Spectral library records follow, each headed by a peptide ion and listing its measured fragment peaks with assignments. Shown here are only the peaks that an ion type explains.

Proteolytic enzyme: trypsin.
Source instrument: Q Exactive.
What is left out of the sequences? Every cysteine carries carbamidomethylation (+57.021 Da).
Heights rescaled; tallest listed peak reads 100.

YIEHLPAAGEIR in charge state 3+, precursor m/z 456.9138
[
175.118:36 "y1"
249.099:12 "int. EH-H2O"
249.159:37 "a2"
267.107:29 "int. EH"
288.202:54 "y2"
357.199:21 "y7^2+"
380.191:51 "int. IEH"
474.265:50 "y4"
543.253:22 "b4"
545.302:55 "y5"
616.339:36 "y6"
628.345:3 "a5"
656.337:28 "b5"
713.392:100 "y7"
826.474:3 "y8"
]
Estimated confidence: secure, 99%